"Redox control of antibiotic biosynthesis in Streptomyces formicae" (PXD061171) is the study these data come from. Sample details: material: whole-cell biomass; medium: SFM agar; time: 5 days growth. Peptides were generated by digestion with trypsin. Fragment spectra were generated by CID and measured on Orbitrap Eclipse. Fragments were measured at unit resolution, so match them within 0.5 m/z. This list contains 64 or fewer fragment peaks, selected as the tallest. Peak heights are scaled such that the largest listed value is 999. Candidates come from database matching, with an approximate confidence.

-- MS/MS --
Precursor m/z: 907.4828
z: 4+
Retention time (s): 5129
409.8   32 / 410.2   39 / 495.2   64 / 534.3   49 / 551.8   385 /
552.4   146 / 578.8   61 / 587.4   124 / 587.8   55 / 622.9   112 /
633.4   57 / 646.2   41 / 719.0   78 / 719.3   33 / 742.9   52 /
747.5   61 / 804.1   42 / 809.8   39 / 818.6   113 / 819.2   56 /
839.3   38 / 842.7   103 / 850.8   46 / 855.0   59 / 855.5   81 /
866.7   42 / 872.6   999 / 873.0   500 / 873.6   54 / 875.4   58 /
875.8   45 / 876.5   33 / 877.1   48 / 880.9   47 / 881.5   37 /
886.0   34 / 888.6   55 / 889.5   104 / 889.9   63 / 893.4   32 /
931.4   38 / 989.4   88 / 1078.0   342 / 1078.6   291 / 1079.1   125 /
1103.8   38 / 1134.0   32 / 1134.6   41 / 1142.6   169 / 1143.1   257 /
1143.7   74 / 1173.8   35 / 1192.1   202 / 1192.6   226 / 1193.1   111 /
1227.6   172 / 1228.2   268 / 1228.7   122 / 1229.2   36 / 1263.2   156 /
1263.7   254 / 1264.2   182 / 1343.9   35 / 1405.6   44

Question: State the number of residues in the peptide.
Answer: 27 residues in total.

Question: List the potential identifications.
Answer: [+304.2071]-DNVNAGNLAAVEPLDETDK[+304.2071]QWLHDVVR
P(correct): 99%
Runners-up: n/a

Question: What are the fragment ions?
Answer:
m/z 551.8: b8++
m/z 1078.0: y15++
m/z 1143.1: y16++
m/z 1192.6: y17++
m/z 1227.6: y18++ or b10-NH3
m/z 1263.2: y19++
m/z 587.4: b9++
m/z 622.9: b10++
m/z 989.4: b7
m/z 747.5: b4
m/z 875.4: b6
m/z 633.4: b3
m/z 742.9: y9++
m/z 534.3: b2
m/z 1173.8: b9